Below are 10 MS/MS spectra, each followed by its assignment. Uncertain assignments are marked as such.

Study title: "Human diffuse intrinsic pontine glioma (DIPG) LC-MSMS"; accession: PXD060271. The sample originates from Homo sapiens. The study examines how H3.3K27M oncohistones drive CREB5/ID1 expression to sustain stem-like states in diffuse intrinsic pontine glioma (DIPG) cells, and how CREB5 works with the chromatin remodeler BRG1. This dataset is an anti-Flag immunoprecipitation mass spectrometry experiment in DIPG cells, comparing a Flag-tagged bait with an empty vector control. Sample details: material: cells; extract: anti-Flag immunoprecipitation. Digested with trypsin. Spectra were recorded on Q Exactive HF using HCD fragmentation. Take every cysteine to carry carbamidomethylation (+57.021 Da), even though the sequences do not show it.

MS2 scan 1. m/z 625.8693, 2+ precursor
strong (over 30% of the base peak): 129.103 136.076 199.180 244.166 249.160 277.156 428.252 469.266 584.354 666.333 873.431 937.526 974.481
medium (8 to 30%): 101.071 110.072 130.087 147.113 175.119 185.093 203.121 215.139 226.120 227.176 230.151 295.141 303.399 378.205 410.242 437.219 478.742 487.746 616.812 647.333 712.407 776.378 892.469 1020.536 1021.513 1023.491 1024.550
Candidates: {"LLSPQQPALQR": "fair, 80%"}
Marked peaks: 175.119: y(1)+ +R, 584.354: y(5)+, 712.407: y(6)+ +Q, 937.526: y(8)+ +PQ, 469.266: y(8)++, 1024.550: y(9)+ +S, 227.176: b(2)+ +LL, 199.180: a(2)+, 410.242: internal QPAL, 101.071: imm Q

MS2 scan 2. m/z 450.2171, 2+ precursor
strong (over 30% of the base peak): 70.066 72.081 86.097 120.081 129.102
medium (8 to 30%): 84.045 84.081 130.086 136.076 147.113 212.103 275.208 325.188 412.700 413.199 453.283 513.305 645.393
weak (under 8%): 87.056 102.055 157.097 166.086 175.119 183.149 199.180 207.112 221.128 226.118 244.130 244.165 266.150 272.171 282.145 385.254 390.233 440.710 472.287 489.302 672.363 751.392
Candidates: unidentified

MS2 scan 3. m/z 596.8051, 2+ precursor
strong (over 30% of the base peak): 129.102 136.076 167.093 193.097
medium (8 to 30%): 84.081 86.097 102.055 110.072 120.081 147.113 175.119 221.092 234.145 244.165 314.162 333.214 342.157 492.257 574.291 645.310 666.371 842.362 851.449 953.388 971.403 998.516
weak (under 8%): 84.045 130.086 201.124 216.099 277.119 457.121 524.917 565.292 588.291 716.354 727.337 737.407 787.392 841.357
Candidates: no confident match

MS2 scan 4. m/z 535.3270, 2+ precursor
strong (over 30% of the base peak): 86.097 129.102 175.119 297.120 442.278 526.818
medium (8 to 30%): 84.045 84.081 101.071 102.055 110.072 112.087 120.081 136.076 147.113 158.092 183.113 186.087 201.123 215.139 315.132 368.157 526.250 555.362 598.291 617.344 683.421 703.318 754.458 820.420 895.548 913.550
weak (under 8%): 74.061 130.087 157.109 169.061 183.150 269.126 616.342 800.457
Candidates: {"RLAAIAVAER": "fair, 65%"}
Marked peaks: 175.119: y(1)+ +R, 800.457: y(8)+, 913.550: y(9)+ +L, 895.548: b(9)+, 157.109: y(1)-H2O+, 158.092: y(1)-NH3+, 526.818: precursor-NH3++, 84.045: imm E-H2O, 86.097: imm L/I, 102.055: imm E, 112.087: imm R-NH3

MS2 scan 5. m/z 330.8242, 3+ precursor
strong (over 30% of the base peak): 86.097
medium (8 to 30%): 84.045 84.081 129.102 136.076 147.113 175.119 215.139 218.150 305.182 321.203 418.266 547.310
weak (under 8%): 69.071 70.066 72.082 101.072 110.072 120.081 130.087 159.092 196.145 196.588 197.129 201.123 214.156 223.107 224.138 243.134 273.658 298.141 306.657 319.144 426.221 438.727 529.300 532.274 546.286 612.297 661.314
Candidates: {"QSYWNHR": "speculative, 30%"}
Marked peaks: 175.119: y(1)+ +R, 426.221: y(3)+ +NH, 612.297: y(4)+ +W, 306.657: y(4)++, 298.141: y(4)-NH3++, 101.072: a(1)+, 84.045: imm Q-NH3, 110.072: imm H, 136.076: imm Y, 159.092: imm W

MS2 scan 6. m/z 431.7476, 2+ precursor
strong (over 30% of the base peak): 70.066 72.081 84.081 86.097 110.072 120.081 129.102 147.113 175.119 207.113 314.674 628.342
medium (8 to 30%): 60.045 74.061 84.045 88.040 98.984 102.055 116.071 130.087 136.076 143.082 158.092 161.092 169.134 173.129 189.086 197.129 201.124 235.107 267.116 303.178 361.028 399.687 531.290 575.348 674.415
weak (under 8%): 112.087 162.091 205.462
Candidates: {"STVETVVK": "tentative, 50%"}
Marked peaks: 147.113: y(1)+ +K, 575.348: y(5)+, 674.415: y(6)+ +V, 189.086: b(2)+ +ST, 129.102: y(1)-H2O+, 130.087: y(1)-NH3+, 60.045: a(1)+, 161.092: a(2)+, 72.081: imm V, 74.061: imm T, 84.045: imm E-H2O, 84.081: imm K-NH3, 102.055: imm E

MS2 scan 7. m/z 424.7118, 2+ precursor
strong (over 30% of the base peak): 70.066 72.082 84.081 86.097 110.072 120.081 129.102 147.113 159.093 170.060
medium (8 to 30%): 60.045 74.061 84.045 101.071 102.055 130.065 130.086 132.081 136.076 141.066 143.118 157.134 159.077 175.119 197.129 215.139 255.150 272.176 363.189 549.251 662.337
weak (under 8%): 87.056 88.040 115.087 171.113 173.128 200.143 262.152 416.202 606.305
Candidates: {"WLGESEK": "fair, 75%"}
Marked peaks: 147.113: y(1)+ +K, 363.189: y(3)+ +SE, 549.251: y(5)+ +GE, 662.337: y(6)+ +L, 129.102: y(1)-H2O+, 130.086: y(1)-NH3+, 272.176: a(2)+, 416.202: precursor-NH3++, 60.045: imm S, 84.045: imm E-H2O, 84.081: imm K-NH3, 86.097: imm L/I, 102.055: imm E, 159.093: imm W

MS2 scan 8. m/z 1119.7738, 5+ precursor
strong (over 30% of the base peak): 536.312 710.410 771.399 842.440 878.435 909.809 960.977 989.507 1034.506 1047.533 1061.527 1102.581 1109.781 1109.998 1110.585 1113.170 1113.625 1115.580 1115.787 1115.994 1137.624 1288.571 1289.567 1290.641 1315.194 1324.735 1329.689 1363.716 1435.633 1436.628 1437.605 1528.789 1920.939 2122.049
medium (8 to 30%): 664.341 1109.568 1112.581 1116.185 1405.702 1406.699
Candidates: unidentified

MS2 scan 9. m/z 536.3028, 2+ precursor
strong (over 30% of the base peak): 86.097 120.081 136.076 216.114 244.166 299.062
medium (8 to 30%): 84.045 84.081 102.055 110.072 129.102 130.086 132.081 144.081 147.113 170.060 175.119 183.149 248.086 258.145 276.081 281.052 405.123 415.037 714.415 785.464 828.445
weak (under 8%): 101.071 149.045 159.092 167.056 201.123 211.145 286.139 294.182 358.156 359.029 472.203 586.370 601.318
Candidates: not identified

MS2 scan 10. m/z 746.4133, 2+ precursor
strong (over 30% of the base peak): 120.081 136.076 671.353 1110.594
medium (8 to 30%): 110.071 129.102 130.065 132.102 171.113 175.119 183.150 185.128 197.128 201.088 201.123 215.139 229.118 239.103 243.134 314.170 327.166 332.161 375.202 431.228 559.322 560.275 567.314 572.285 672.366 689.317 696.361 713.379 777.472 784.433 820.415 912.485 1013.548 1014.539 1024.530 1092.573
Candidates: no reliable match